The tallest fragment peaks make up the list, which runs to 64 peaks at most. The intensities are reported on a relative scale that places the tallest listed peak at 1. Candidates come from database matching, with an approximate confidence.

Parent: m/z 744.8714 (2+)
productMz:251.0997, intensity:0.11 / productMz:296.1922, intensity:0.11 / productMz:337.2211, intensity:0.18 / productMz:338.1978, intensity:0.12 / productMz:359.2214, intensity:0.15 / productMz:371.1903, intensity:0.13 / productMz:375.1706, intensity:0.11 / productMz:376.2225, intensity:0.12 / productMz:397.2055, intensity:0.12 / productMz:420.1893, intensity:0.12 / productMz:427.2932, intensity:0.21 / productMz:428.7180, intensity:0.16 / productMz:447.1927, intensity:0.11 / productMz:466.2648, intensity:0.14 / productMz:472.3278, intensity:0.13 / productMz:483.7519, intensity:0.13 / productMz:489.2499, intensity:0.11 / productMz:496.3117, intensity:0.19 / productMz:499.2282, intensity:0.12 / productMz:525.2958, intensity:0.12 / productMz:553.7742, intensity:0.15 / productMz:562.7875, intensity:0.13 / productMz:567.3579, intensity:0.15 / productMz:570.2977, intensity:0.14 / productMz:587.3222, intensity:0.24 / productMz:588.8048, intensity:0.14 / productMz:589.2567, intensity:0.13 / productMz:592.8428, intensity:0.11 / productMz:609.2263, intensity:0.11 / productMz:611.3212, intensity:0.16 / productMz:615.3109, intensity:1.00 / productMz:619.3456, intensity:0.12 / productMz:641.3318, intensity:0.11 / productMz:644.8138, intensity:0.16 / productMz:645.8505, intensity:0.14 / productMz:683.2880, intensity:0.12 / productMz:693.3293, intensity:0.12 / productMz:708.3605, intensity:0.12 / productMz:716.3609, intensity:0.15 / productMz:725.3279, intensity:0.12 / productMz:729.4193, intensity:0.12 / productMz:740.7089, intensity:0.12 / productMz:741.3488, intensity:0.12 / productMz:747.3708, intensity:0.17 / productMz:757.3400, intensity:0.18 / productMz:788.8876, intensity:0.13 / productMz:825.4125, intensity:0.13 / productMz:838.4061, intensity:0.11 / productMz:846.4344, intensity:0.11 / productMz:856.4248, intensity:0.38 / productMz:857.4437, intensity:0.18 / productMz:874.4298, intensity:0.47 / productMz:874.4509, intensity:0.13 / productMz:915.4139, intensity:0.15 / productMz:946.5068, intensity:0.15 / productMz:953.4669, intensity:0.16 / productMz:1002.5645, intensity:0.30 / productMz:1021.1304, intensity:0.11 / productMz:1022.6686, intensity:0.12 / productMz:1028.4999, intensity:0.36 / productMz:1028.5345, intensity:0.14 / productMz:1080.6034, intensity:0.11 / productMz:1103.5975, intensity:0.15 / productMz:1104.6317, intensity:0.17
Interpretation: LTLVC(+57.02)ESAPGPITM (80%)
Precursor neutral mass: 1487.728 Da
Assignments: y2 = 251.0997; b4 = 427.2932; internal PGPIT = 466.2648; b5 = 587.3222; y6 = 615.3109; b6 = 716.3609; a8 = 846.4344; b8-H2O = 856.4248; b8 = 874.4298; b9-H2O = 953.4669; b10 = 1028.4999

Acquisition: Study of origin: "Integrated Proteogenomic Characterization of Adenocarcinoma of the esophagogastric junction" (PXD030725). Species: Homo sapiens. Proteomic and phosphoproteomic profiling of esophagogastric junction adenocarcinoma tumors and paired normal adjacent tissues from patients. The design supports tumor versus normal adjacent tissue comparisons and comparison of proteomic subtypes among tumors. Sample conditions: material: esophagogastric junction tissue. Protein digestion was performed with trypsin. Acquisition was done on autoflex.